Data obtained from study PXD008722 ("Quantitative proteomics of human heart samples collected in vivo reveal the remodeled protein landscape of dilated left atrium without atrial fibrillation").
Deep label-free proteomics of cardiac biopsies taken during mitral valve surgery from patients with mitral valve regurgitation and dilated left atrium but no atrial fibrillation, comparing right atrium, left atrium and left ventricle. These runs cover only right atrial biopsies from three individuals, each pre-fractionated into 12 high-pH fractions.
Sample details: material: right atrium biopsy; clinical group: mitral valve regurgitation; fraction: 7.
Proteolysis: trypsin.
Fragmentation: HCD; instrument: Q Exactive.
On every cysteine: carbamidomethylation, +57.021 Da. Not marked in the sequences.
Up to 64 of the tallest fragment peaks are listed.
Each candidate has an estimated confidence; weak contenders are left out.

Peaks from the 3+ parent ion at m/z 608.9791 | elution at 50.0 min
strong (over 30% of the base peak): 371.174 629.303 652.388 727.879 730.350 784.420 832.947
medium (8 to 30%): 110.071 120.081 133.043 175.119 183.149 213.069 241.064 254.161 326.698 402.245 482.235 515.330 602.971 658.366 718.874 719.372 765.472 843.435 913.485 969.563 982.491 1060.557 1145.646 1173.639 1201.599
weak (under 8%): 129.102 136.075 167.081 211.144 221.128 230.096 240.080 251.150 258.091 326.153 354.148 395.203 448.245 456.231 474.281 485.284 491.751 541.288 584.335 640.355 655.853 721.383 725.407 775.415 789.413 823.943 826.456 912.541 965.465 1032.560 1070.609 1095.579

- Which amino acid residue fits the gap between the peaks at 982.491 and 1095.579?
  A difference of 113.088 is observed; it matches leucine or isoleucine (L/I), residue mass 113.084.

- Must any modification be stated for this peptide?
  Yes (oxidation to kynurenine on W7).

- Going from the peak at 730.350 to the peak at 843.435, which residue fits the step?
  With a residue mass of 113.084, leucine or isoleucine (L/I) matches the gap of 113.085.

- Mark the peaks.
  y1 +R = 175.12, y3 +YG = 395.20, y4 +S = 482.24, y5 +F = 629.30, y6 +T = 730.35, y7 +L = 843.44, y10 +PW(kyn)A = 1201.60, y12++ +PR = 727.88, y13++ +L = 784.42, y14++ +P = 832.95, b2 +CP = 258.09, b3 +L = 371.17, b6 +PRP = 721.38, b7++ +W(kyn) = 456.23, b8 +A = 982.49, b8++ = 491.75, b9 +L = 1095.58, y12-H2O++ = 718.87, y12-NH3++ = 719.37, y13-H2O++ = 775.42, y14-H2O++ = 823.94, b2-H2O = 240.08, b8-NH3 = 965.47, a1 = 133.04, a2 = 230.10, parent-H2O+++ = 602.97, internal PL-CO = 183.15, internal PL = 211.14, internal PR = 254.16, internal PRPW(kyn) = 541.29, internal PRPW(kyn)AL = 725.41, Imm-F = 120.08, Imm-Y = 136.08

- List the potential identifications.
  CPLPRPW(kyn)ALTFSYGR, 90%